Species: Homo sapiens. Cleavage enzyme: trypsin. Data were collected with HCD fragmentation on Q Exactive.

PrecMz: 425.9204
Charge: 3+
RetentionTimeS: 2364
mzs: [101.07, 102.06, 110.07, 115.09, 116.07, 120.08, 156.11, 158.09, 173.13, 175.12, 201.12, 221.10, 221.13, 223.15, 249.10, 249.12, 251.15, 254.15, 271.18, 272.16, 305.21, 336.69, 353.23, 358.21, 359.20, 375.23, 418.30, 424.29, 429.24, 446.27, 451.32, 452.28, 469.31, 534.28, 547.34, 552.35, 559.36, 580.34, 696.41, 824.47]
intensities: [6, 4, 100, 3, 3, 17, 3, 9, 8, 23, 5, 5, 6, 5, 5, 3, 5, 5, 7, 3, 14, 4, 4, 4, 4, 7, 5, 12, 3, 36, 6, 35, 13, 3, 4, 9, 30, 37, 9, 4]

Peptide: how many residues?
A total of 8 residues.

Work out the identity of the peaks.
101.07 (immonium Q) | 110.07 (immonium H) | 120.08 (immonium F) | 158.09 (y1-NH3) | 173.13 (internal-SL-CO) | 175.12 (y1) | 201.12 (internal-SL) | 223.15 (internal-HL-CO) | 251.15 (internal-HL) | 254.15 (internal-LAS-H2O) | 271.18 (y2-NH3) | 272.16 (internal-LAS) | 305.21 (tag ion) | 358.21 (y3-NH3) | 359.20 (b3^2) | 375.23 (y3) | 424.29 (a1) | 429.24 (y4-NH3) | 446.27 (y4) | 452.28 (b1) | 552.35 (a2) | 559.36 (y5) | 580.34 (b2) | 696.41 (y6) | 824.47 (y7)

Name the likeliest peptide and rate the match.
[TMTpro]-FQHLASLR
Posterior probability: 0.99